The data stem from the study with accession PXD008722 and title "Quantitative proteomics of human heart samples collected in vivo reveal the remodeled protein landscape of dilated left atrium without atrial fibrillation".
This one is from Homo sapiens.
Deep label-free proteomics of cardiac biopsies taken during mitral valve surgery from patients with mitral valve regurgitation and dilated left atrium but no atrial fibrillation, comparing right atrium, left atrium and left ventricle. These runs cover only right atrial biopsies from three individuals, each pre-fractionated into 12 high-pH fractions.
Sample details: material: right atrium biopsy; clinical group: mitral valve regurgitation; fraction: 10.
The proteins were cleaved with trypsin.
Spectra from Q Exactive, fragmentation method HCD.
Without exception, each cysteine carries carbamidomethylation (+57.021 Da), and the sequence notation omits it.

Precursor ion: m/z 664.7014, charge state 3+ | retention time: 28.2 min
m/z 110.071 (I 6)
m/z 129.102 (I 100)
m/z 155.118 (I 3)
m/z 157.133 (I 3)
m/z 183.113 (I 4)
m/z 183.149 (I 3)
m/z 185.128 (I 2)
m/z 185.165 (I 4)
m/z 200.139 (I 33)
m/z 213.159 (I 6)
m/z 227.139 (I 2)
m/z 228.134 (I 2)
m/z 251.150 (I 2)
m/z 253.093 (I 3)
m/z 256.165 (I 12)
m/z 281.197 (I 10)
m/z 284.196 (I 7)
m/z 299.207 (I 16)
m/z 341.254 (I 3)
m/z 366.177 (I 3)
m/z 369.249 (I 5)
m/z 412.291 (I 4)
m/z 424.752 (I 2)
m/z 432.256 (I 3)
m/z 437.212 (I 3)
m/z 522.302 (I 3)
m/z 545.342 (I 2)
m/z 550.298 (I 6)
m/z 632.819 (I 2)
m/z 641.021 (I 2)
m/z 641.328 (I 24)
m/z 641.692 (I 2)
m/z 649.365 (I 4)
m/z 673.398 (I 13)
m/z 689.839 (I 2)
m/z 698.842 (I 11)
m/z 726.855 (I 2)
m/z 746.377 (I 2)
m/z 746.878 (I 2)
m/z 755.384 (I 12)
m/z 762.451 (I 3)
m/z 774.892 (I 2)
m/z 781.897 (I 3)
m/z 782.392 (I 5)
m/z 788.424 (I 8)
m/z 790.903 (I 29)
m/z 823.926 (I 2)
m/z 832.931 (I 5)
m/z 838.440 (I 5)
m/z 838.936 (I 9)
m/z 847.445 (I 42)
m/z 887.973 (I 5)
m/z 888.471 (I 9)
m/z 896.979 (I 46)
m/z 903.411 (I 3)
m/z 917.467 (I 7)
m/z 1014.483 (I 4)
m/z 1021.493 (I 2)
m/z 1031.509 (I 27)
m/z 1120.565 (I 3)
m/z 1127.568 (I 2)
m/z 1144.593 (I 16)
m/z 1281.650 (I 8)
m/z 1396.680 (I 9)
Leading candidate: VLAIDHLNEDQLREKAK
Confidence: good, 90%
Modifications: none; Mass error: +1.2 ppm; Matched intensity: 31%; Backbone bonds with an ion: 7 of 16; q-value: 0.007; Protein match: Troponin T, cardiac muscle (TNNT2, P45379); Protein's organism: Homo sapiens; Observed mass: 1991.082 Da; Residues the ladder does not order: V1-L2, I4-H6, N8-D10, Q11-E14, A16-K17
Peak annotations: 110.071 imm. H | 129.102 y1-18 | 185.165 a2 | 200.139 y2-18 | 213.159 b2 | 284.196 b3 | 649.365 b6 | 762.451 b7 | 823.926 b14^2 | 887.973 b15^2 | 888.471 b15^2 13C | 1120.565 b10